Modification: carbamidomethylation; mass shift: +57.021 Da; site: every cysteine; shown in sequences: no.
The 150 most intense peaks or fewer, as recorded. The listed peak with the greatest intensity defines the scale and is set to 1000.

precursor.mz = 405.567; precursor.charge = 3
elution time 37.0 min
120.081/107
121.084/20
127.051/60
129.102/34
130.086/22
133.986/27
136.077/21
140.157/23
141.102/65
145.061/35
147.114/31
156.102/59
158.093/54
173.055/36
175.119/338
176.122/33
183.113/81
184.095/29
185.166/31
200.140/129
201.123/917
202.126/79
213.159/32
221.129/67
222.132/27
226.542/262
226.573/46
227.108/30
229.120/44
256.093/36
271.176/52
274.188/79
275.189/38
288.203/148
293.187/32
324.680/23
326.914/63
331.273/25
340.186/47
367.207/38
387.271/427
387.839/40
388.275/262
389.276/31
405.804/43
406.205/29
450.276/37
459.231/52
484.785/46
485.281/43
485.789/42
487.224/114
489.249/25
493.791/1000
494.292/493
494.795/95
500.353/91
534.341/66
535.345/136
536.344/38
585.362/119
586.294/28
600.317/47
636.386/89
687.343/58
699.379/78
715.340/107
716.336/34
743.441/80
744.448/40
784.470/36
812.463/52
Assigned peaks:
m/z 493.791: y8++
m/z 201.123: a2
m/z 494.292: y8++ 13C
m/z 387.271: y3
m/z 175.119: y1
m/z 288.203: y2
m/z 487.224: int(SRNE)
m/z 715.340: b6
m/z 494.795: y8++ 13C2
m/z 500.353: y4
m/z 743.441: y6
m/z 202.126: a2 13C
m/z 687.343: a6
m/z 158.093: y1-NH3
m/z 271.176: y2-NH3
m/z 484.785: y8-H2O++
m/z 229.120: b2
m/z 485.281: y8-NH3++
m/z 744.448: y6 13C
m/z 450.276: y7++
m/z 176.122: y1 13C
m/z 213.159: int(LV)
m/z 185.166: int(LV-CO)
m/z 586.294: b5
Candidates, best first:
1) DISRNELVIR, firm, 99%
Elemental formula: C51H91N17O17
Explained intensity: 61%
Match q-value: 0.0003
Observed mass: 1213.679 Da

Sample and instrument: The sample derives from Fomitopsis pinicola. The digesting enzyme was trypsin. Instrument | Orbitrap Exploris 480.